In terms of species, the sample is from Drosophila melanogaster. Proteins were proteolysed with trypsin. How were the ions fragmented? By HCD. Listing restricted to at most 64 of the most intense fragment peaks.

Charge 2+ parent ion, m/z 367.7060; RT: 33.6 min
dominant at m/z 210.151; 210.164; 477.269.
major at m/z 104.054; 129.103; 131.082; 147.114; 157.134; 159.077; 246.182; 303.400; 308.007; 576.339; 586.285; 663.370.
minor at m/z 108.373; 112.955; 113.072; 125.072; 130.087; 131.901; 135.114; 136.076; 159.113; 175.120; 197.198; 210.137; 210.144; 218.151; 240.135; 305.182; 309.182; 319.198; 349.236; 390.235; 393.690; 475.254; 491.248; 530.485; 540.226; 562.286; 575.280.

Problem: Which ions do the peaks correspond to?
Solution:
| m/z | ion |
|---|---|
| 147.114 | y1+ +K |
| 218.151 | y2+ +A |
| 319.198 | y3+ +T |
| 390.235 | y4+ +A |
| 477.269 | y5+ +S |
| 576.339 | y6+ +V |
| 663.370 | y7+ +S |
| 159.077 | b2+ +AS |
| 129.103 | y1-H2O+ |
| 130.087 | y1-NH3+ |
| 240.135 | b3-H2O+ |
| 131.082 | a2+ |

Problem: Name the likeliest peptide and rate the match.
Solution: ASVSATAK, very strong

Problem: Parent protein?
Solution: Histone H1 (His1, P02255), residues 238 to 245; number of other genes with the same peptide: 5.

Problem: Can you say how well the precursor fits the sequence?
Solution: The m/z calculates to 367.7058, so the error is +0.6 ppm.

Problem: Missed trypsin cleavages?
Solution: There are none.

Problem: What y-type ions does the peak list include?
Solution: y1, y2, y3, y4, y5, y6 and y7.